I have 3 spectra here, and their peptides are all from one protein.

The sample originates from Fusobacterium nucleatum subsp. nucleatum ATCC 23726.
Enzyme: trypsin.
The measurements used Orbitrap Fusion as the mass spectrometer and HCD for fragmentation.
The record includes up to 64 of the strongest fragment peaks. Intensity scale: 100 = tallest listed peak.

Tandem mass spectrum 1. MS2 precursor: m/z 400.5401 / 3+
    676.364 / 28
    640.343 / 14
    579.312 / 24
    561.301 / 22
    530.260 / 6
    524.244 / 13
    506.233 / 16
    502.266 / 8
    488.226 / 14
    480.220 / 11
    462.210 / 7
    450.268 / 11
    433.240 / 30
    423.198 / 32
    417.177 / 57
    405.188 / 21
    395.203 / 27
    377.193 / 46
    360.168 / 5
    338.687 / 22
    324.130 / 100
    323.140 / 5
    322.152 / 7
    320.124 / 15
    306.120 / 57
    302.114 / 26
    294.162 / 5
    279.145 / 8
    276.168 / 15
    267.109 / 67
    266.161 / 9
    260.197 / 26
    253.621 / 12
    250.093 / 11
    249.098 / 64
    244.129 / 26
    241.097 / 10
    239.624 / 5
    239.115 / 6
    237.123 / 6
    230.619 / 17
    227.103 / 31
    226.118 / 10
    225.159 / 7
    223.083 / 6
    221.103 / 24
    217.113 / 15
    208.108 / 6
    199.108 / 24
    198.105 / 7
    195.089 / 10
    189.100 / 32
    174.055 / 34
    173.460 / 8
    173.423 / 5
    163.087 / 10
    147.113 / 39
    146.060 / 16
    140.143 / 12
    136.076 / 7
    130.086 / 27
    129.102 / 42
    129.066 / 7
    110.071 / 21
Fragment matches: 147.113 = y1 +K, 260.197 = y2 +I, 450.268 = y3 +W[Trp->Kynurenin], 579.312 = y4 +E, 676.364 = y5 +P, 338.687 = y5^2+, 267.109 = b2 +EH, 324.130 = b3 +G, 423.198 = b4 +V, 524.244 = b5 +T, 129.102 = y1-H2O, 130.086 = y1-NH3, 433.240 = y3-NH3, 561.301 = y4-H2O, 249.098 = b2-H2O, 306.120 = b3-H2O, 405.188 = b4-H2O, 506.233 = b5-H2O, 253.621 = b5-H2O^2+, 239.115 = a2, 395.203 = a4, 195.089 = int HG, 199.108 = int TP, 227.103 = int PE, 302.114 = int EW[Trp->Kynurenin]-H2O, 320.124 = int EW[Trp->Kynurenin], 417.177 = int PEW[Trp->Kynurenin], 530.260 = int PEW[Trp->Kynurenin]I, 110.071 = H immonium
Peptide call: EHGVTPEW[Trp->Kynurenin]IK [highly likely]

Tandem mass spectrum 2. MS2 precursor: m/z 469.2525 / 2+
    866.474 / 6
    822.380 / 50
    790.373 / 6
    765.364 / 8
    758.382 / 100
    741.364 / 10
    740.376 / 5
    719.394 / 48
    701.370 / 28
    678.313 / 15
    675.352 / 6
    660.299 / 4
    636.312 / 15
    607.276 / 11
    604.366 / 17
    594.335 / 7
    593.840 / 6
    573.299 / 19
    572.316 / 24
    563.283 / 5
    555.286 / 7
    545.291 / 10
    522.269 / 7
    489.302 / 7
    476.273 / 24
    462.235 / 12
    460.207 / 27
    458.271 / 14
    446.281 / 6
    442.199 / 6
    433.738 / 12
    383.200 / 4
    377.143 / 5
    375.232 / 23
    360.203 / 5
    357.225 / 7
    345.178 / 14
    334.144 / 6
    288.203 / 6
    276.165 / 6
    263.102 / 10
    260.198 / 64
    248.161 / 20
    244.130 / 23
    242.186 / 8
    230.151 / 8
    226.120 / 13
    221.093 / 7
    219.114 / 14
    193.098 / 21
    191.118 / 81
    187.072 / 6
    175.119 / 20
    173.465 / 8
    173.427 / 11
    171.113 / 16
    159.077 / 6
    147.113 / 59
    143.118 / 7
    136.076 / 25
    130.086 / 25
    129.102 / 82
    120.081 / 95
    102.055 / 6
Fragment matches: 147.113 = y1 +K, 260.198 = y2 +L, 476.273 = y4 +TD, 604.366 = y5 +K, 719.394 = y6 +N[Deamidated], 360.203 = y6^2+, 866.474 = y7 +F, 433.738 = y7^2+, 219.114 = b2 +AF, 334.144 = b3 +N[Deamidated], 462.235 = b4 +K, 563.283 = b5 +T, 678.313 = b6 +D, 129.102 = y1-H2O, 130.086 = y1-NH3, 242.186 = y2-H2O, 701.370 = y6-H2O, 660.299 = b6-H2O, 191.118 = a2, 230.151 = int KT, 244.130 = int N[Deamidated]K, 263.102 = int FN[Deamidated], 345.178 = int N[Deamidated]KT, 460.207 = int N[Deamidated]KTD, 120.081 = F immonium
Peptide call: AFN[Deamidated]KTDLK [almost certain]

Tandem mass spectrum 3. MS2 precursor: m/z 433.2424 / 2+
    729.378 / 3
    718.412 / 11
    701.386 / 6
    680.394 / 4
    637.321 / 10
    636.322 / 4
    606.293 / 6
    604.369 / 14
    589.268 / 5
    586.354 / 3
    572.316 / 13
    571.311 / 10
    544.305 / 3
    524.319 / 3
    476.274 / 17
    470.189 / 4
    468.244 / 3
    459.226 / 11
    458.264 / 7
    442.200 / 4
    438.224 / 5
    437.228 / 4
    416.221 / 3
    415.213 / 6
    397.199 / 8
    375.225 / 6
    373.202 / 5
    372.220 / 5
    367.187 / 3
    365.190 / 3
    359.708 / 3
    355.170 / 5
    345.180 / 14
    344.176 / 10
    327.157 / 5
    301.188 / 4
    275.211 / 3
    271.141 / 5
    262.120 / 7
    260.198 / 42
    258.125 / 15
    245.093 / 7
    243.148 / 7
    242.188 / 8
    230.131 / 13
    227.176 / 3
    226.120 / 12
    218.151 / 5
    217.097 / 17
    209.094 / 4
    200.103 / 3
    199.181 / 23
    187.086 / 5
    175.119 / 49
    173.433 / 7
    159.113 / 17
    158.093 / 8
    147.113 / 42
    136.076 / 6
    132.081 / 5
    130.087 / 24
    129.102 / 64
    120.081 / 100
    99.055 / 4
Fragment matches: 147.113 = y1 +K, 260.198 = y2 +L, 375.225 = y3 +D, 476.274 = y4 +T, 604.369 = y5 +K, 718.412 = y6 +N, 359.708 = y6^2+, 262.120 = b2 +FN, 606.293 = b5 +KTD, 129.102 = y1-H2O, 130.087 = y1-NH3, 242.188 = y2-H2O, 458.264 = y4-H2O, 586.354 = y5-H2O, 701.386 = y6-NH3, 245.093 = b2-NH3, 589.268 = b5-NH3, 243.148 = int NK, 345.180 = int KTD, 120.081 = F immonium
Peptide call: FNKTDLK [almost certain]

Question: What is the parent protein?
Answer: Acetyl-CoA C-acetyltransferase (atoB, D5RE94).

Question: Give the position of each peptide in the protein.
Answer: AFNKTDLK (300-307), FNKTDLK (301-307), EHGVTPEWIK (334-343).

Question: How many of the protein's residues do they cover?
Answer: Sequence coverage: 18/402 residues, 4%.